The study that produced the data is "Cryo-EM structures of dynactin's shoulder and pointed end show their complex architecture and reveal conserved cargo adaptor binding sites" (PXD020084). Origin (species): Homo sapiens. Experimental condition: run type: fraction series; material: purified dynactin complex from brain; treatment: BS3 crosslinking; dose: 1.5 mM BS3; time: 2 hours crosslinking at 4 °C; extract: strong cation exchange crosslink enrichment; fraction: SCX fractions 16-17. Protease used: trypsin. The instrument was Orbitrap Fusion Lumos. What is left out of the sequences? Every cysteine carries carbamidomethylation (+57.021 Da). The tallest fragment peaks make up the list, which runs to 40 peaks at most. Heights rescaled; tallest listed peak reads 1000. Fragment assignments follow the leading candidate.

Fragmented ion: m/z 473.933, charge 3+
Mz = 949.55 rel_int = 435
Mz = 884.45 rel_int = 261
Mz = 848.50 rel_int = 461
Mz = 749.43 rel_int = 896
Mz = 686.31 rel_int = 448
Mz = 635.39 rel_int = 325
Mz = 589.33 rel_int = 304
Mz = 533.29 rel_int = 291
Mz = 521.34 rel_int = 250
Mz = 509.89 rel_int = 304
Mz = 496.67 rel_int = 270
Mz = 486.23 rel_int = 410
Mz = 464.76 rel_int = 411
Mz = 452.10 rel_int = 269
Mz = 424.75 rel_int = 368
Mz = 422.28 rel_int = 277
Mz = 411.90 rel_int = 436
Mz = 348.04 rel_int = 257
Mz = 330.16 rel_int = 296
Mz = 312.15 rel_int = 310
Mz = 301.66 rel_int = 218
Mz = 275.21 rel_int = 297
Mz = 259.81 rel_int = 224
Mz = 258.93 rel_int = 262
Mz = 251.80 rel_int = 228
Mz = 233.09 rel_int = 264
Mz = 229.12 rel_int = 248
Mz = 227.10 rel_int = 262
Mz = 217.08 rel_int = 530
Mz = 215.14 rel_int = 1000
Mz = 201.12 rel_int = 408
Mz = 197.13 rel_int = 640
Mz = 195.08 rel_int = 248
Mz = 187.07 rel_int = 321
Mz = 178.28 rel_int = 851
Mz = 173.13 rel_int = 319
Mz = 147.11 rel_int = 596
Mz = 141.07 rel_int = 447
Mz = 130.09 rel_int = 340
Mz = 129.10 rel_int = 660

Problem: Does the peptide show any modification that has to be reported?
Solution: No, there is none to report.

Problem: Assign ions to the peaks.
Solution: 129.10 -> y1-H2O; 130.09 -> y1-NH3; 147.11 -> y1; 215.14 -> a2; 275.21 -> y2; 312.15 -> LDT-H2O internal; 330.16 -> LDT internal; 422.28 -> y3; 424.75 -> y7 2+; 521.34 -> y4; 589.33 -> y10 2+; 635.39 -> y5; 749.43 -> y6; 848.50 -> y7; 949.55 -> y8

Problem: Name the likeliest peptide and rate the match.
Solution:
#1 ELLDTVNNVFKK (99%)